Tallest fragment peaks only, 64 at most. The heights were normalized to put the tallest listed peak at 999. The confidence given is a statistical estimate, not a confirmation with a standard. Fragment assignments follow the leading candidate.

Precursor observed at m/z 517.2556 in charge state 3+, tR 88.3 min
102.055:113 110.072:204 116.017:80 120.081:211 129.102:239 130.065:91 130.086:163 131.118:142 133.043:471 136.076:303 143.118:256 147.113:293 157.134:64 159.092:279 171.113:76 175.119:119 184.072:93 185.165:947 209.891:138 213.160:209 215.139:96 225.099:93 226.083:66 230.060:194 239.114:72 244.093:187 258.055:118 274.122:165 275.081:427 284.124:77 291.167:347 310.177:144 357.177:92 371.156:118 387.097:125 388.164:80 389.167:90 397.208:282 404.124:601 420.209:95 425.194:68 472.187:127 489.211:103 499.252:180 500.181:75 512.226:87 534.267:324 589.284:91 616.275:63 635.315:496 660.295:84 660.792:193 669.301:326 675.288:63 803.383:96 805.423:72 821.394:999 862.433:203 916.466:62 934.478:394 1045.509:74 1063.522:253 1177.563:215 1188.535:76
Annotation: 147.113 -> y1 | 310.177 -> y2 | 397.208 -> y3 | 534.267 -> y4 | 635.315 -> y5 | 821.394 -> y6 | 934.478 -> y7 | 1063.522 -> y8 | 1177.563 -> y9 | 589.284 -> y9²⁺ | 669.301 -> y10²⁺ | 213.160 -> b2 | 616.275 -> b5 | 129.102 -> y1-H2O | 130.086 -> y1-NH3 | 803.383 -> y6-H2O | 916.466 -> y7-H2O | 1045.509 -> y8-H2O | 660.295 -> y10-H2O²⁺ | 660.792 -> y10-NH3²⁺ | 185.165 -> a2 | 225.099 -> internal HS | 226.083 -> internal NE-H2O | 239.114 -> internal TH | 244.093 -> internal NE | 274.122 -> internal LC(cam) | 275.081 -> internal C(cam)N | 357.177 -> internal NEI | 388.164 -> internal LC(cam)N | 404.124 -> internal C(cam)NE | 425.194 -> internal WTH | 489.211 -> internal THSY | 512.226 -> internal WTHS | 102.055 -> imm. E | 110.072 -> imm. H | 133.043 -> imm. C(cam) | 136.076 -> imm. Y | 159.092 -> imm. W
Suggested sequence: VLC(cam)NEIWTHSYK (99%)
Elemental formula: C70H104N18O20S; Calculated mass: 1548.7395 Da; Protein: Folate receptor alpha (FOLR1, P15328); Position in protein: 187-198; Precursor neutral mass: 1548.745 Da; Order taken from the database: V1-L2

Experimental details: The sample material stems from Homo sapiens. Sample details: material: stimulated saliva; extract: LysC and trypsin digest; method: nano-LC C18 reversed phase, Q Exactive HF, top12 DDA HCD. MS/MS fragmentation: HCD.